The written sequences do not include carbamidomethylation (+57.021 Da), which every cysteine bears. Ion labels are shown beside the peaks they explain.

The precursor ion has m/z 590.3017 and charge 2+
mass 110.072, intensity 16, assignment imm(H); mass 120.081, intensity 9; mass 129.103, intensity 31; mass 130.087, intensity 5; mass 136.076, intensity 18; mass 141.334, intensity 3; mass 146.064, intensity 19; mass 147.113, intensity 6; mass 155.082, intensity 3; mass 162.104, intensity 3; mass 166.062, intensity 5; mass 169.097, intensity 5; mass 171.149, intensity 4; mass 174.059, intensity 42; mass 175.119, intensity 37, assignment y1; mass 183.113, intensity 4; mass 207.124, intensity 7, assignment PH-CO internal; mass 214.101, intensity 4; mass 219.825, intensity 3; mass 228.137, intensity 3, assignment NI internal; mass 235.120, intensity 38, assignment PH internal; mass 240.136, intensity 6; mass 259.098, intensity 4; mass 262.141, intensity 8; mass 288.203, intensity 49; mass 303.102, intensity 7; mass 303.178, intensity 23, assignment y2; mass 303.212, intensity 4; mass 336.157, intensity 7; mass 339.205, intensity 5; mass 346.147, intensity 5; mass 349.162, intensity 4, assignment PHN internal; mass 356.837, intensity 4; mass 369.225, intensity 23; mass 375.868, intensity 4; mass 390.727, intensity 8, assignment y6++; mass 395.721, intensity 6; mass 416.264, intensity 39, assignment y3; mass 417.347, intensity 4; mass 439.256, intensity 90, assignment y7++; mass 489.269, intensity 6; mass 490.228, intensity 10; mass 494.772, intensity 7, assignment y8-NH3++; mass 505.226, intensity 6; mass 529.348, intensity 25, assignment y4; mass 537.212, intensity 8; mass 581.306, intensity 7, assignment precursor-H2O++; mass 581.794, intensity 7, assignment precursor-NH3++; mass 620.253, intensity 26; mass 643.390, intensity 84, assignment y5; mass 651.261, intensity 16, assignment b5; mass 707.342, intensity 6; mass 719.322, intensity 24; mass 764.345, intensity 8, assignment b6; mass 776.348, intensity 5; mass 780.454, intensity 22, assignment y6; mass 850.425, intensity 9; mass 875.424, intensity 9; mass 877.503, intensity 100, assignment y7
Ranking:
  [+43.0058]-MQPHNILQR [90%]
Mods: carbamylation on the N-terminus
Elemental formula: C49H82N18O14S
Precursor mass error: -7.6 ppm
Intensity explained: 57%
Bonds covered: 7 of 8
Source protein: Nuclear receptor-interacting protein 3 (NRIP3, Q9NQ35)
Position in protein: 58-66
Measured neutral mass: 1178.589 Da

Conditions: Organism: Homo sapiens. Fragmentation type: HCD.